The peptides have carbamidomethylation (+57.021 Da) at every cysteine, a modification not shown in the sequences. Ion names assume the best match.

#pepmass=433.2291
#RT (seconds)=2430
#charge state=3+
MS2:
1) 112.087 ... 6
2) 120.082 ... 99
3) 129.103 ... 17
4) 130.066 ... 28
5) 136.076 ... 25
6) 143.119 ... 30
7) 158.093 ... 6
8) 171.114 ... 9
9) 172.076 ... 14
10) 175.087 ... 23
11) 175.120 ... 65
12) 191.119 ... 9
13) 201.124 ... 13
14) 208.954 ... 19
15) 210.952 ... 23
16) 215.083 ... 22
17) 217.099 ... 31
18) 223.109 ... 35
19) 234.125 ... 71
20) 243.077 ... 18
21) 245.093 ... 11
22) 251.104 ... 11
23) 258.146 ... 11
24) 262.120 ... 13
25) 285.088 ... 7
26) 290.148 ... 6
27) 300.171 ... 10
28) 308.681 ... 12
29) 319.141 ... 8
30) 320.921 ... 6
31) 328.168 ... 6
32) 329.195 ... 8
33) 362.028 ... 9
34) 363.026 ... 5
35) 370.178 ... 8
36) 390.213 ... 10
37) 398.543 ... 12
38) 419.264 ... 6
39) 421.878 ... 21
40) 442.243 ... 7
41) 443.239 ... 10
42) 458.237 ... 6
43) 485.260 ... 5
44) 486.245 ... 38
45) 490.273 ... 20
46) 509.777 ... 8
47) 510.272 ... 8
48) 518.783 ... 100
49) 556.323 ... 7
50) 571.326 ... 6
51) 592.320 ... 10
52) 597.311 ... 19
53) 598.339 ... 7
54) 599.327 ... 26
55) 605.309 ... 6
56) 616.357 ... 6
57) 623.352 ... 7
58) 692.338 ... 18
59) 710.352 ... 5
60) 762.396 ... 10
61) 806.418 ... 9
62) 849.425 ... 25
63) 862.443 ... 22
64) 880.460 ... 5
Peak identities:
  175.120 y1
  290.148 y2
  616.357 y5
  308.681 y5++
  390.213 y6++
  490.273 y8++
  518.783 y9++
  592.320 y10++
  262.120 b2
  319.141 b3
  158.093 y1-NH3
  485.260 y4-H2O
  486.245 y4-NH3
  598.339 y5-H2O
  599.327 y5-NH3
  300.171 y5-NH3++
  762.396 y6-NH3
  849.425 y7-NH3
  509.777 y9-H2O++
  510.272 y9-NH3++
  245.093 b2-NH3
  234.125 a2
  143.119 int(GI-CO)
  171.114 int(GI)
  201.124 int(IS)
  223.109 int(SY-CO)
  251.104 int(SY)
  258.146 int(GIS)
  442.243 int(LGRD)
  112.087 imm(R-NH3)
  120.082 imm(F)
  136.076 imm(Y)
Top candidate: NFGISYLGRDR
Confidence: 0.99
PTMs: none | Elemental formula: C57H88N18O17 | Theoretical neutral mass: 1296.6575 Da | Intensity explained: 64% | Order taken from the database: I4-S5, L7-R9

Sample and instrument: The sample was obtained from Homo sapiens. Digestion protease: trypsin. Fragmentation method: HCD.